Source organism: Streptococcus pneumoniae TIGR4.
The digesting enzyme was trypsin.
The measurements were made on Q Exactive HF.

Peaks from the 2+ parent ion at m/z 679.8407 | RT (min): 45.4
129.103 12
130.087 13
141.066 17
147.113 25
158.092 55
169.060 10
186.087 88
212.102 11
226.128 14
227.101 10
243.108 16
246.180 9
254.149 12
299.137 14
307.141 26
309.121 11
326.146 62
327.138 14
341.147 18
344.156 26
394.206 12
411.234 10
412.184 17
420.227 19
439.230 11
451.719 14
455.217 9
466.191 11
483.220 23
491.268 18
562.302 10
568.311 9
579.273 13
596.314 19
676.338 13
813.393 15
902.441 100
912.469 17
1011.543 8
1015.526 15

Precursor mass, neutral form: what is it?
The m/z less the proton mass (1.00728), all multiplied by 2, is 1357.667 Da.

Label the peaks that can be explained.
  147.113 y1
  307.141 y2
  420.227 y3
  491.268 y4
  562.302 y5
  676.338 y6
  902.441 y8
  451.719 y8 2+
  1015.526 y9
  186.087 b2
  243.108 b3
  344.156 b4
  129.103 y1-H2O
  130.087 y1-NH3
  169.060 b2-NH3
  326.146 b4-H2O
  439.230 b5-H2O
  158.092 a2
  227.101 internal PE
  341.147 internal PEN
  412.184 internal PENA
  483.220 internal PENAA

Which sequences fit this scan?
  NAGTLPENAALC(+57.02)K, 99%